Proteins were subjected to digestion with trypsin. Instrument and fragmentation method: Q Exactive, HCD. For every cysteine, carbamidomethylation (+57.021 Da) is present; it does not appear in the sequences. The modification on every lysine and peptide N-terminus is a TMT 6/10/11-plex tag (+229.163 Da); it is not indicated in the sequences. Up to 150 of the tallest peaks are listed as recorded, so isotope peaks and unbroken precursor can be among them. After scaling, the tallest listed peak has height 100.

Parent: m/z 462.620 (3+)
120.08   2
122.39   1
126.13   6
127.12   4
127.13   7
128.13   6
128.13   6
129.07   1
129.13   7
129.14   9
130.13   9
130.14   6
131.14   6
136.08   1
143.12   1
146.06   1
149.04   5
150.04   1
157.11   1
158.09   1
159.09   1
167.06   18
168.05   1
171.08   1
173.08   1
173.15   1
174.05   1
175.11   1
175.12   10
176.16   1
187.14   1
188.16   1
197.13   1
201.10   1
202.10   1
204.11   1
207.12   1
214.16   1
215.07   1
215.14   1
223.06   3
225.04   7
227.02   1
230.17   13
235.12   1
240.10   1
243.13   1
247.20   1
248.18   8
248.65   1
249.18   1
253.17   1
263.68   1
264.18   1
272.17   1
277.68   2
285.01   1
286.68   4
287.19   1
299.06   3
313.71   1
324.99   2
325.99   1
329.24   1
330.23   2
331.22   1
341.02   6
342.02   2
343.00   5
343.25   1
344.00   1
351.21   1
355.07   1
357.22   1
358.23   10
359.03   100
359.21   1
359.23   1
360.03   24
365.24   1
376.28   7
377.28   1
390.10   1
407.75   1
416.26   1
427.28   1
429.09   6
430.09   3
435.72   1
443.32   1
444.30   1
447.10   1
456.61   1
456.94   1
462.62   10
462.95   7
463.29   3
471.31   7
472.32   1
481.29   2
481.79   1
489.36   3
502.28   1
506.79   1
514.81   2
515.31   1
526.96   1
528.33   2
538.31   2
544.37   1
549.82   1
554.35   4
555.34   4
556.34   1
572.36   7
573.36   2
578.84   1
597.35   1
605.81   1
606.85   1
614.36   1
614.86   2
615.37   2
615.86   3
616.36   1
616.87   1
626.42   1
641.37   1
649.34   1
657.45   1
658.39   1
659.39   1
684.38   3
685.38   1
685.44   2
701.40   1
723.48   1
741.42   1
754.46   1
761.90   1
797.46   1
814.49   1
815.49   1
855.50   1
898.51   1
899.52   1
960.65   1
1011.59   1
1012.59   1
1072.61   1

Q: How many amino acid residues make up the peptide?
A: It has 9 residues.

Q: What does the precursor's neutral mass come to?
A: 1384.838 Da, the result of (m/z minus 1.00728) times 3.

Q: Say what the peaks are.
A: reporter 126.13, reporter 127.12, reporter 127.13, reporter 128.13, reporter 128.13, reporter 129.13, reporter 129.14, reporter 130.13, reporter 130.14, reporter 131.14, y1-H2O 157.11, y1-NH3 158.09, y1 175.12, tag ion 230.17, y4++ 286.68, y4++ isotope 287.19, a1 330.23, y2 331.22, y5++ 351.21, b1 358.23, b1 isotope 359.23, y6++ 407.75, y3-NH3 427.28, a2 443.32, y3 444.30, precursor-H2O+++ 456.61, precursor-NH3+++ 456.94, precursor+++ 462.62, precursor+++ isotope 462.95, precursor+++ 2nd isotope 463.29, b2 471.31, b2 isotope 472.32, y8++ 514.81, y8++ isotope 515.31, a3 544.37, b3-H2O 554.35, b3-NH3 555.34, b3-NH3 isotope 556.34, b3 572.36, b3 isotope 573.36, a4 657.45, y5-NH3 684.38, y5-NH3 isotope 685.38, b4 685.44, y5 701.40, b5-NH3 797.46, b5 814.49, b5 isotope 815.49, y7-NH3 898.51, y8-NH3 1011.59

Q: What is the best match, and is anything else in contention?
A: QLTLEQLRR
Conf.: 99%

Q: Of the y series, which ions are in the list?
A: y1, y2, y3, y4, y5, y6 and y8.